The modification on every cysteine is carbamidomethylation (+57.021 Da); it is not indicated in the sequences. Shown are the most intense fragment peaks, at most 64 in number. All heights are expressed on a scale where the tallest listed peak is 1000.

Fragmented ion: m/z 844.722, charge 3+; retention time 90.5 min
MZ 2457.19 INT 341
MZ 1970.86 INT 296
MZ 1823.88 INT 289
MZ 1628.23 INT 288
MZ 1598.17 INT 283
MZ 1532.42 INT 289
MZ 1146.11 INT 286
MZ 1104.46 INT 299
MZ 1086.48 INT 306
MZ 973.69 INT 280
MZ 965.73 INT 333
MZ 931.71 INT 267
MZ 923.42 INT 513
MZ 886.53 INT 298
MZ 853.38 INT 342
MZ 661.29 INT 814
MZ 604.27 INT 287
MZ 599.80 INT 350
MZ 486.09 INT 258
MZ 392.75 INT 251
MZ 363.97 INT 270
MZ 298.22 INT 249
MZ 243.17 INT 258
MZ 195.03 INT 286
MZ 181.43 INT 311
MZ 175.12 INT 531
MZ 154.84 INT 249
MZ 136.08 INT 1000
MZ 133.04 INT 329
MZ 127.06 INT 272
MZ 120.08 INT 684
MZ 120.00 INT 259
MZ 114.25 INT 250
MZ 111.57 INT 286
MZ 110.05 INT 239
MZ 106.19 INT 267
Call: [Gln->pyro-Glu]-QLLCQGM[Oxidation]VLADAFYYVGENGER
Match probability: 0.60
Measured neutral mass: 2531.144 Da
Peaks accounted for:
m/z 120.08: immonium F
m/z 133.04: immonium C(cam)
m/z 136.08: immonium Y
m/z 175.12: y1
m/z 604.27: y5
m/z 661.29: y6
m/z 923.42: y8
m/z 1086.48: y9

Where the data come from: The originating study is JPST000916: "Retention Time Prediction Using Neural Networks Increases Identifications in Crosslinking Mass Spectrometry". Biological source: Escherichia coli. Experimental condition: strain: K-12 BW25113; material: cell lysate (soluble high molecular weight proteome); treatment: crosslinked with disuccinimidyl suberate; extract: SEC fractions pooled, SCX and hSAX fractionation; fraction: SCX 18, hSAX 10. The peptides result from digestion with trypsin. The mass spectrometer used for acquisition was Q Exactive.